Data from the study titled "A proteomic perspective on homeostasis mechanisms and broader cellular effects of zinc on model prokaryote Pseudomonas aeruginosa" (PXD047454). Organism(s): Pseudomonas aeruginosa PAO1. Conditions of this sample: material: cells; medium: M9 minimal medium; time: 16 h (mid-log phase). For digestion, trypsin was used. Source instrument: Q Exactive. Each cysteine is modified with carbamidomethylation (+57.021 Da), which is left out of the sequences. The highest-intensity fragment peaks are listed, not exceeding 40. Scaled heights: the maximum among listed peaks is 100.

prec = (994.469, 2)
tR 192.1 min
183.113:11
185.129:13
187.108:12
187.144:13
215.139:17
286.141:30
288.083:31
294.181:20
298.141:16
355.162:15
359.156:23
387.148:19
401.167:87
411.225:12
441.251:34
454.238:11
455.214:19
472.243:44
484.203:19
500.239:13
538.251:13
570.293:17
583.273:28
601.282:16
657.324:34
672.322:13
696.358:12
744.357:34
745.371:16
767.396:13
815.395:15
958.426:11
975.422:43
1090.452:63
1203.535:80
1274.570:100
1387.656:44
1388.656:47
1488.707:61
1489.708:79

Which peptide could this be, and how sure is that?
LGDDVTLALDCASSEFFK
Confidence: 99%

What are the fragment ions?
185.129 internal LA; 187.144 internal TL-CO; 215.139 internal TL; 286.141 b3; 288.083 internal GDD; 294.181 y2; 387.148 internal GDDV; 401.167 b4; 441.251 y3; 472.243 a5; 500.239 b5; 570.293 y4; 583.273 b6-H2O; 601.282 b6; 657.324 y5; 696.358 b7-H2O; 744.357 y6; 767.396 b8-H2O; 815.395 y7; 975.422 y8; 1090.452 y9; 1203.535 y10; 1274.570 y11; 1387.656 y12; 1388.656 y12 iso1; 1488.707 y13; 1489.708 y13 iso1

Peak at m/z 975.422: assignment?
m/z 975.422 is due to y8, that is, the last 8 residues (CASSEFFK), charge 1+.

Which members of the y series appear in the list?
y2, y3, y4, y5, y6, y7, y8, y9, y10, y11, y12 and y13.

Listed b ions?
b3, b4, b5 and b6.